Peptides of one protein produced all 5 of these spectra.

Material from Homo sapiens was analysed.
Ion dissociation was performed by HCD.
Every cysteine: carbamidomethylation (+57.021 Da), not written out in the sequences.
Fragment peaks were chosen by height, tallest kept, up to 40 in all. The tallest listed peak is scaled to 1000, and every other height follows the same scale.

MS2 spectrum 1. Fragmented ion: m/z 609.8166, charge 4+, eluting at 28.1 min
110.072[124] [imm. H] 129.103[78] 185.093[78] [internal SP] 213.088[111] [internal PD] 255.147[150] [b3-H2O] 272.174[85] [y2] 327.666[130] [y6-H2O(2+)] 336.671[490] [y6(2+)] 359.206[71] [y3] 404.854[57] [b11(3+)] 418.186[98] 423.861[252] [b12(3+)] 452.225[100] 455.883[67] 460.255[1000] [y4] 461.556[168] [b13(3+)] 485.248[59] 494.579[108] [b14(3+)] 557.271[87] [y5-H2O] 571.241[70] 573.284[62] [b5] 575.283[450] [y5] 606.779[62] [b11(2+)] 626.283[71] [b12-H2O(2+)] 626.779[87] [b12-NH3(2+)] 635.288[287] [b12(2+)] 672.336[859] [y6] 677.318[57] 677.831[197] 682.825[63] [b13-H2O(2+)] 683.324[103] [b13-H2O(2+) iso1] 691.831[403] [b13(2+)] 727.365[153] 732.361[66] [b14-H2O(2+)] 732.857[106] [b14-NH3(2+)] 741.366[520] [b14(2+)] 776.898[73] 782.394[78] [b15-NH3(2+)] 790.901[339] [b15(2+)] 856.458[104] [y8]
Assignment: KSGYHQSASEHGLVVIAPDTSPR [99%]

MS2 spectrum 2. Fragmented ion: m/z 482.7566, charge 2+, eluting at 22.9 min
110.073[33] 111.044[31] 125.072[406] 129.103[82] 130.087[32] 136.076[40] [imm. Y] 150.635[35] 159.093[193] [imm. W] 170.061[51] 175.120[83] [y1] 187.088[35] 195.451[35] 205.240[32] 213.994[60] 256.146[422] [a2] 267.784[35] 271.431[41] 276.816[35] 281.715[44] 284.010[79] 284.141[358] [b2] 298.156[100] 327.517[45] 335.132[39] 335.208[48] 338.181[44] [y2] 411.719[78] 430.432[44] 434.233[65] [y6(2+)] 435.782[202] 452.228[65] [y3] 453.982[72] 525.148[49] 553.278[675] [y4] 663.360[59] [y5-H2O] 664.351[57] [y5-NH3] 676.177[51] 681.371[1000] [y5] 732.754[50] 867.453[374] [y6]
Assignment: PWKTNYR [99%]

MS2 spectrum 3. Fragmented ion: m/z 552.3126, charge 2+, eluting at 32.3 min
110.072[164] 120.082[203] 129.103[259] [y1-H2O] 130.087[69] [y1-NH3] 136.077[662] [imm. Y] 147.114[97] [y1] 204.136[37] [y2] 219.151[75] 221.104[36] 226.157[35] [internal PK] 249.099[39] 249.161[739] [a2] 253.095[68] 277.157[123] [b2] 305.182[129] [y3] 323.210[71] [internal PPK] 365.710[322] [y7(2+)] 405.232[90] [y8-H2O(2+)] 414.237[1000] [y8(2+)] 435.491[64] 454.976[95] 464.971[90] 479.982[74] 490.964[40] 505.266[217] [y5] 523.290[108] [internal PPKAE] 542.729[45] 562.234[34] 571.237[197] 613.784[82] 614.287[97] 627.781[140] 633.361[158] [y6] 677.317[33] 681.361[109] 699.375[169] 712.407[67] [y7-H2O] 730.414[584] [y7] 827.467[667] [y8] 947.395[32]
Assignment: YLPPKAETGK [99%]

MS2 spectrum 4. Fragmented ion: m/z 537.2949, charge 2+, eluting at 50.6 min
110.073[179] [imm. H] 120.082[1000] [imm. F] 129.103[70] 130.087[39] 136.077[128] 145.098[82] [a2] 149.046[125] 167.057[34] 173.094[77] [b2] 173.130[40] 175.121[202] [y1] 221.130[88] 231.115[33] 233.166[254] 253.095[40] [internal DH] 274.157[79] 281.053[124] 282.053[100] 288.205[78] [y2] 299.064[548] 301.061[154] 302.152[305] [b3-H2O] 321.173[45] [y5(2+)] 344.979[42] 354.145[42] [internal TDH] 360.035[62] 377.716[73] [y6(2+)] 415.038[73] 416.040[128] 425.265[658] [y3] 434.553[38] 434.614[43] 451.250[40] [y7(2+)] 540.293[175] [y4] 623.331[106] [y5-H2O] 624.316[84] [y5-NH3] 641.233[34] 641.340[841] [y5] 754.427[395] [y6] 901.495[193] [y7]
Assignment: ATFITDHIR [99%]

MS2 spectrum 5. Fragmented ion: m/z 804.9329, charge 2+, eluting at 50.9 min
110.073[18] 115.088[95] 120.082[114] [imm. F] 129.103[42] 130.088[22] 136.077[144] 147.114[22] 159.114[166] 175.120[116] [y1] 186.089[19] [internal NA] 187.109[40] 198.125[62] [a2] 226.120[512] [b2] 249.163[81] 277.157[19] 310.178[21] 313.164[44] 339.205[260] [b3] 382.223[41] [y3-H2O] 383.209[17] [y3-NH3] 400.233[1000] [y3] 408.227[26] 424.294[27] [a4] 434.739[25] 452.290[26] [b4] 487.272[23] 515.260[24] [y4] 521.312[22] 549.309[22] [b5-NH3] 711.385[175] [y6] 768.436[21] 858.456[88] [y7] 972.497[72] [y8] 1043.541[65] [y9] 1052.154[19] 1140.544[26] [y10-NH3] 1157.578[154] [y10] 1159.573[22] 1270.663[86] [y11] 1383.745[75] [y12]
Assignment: PQLINANFPVDPQR [99%]

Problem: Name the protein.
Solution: S-formylglutathione hydrolase (ESD, P10768).

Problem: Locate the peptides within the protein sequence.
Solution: YLPPKAETGK (35-44), KSGYHQSASEHGLVVIAPDTSPR (64-86), PWKTNYR (113-119), PQLINANFPVDPQR (129-142), ATFITDHIR (266-274).

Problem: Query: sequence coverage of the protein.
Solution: Coverage 22% (63/282 residues).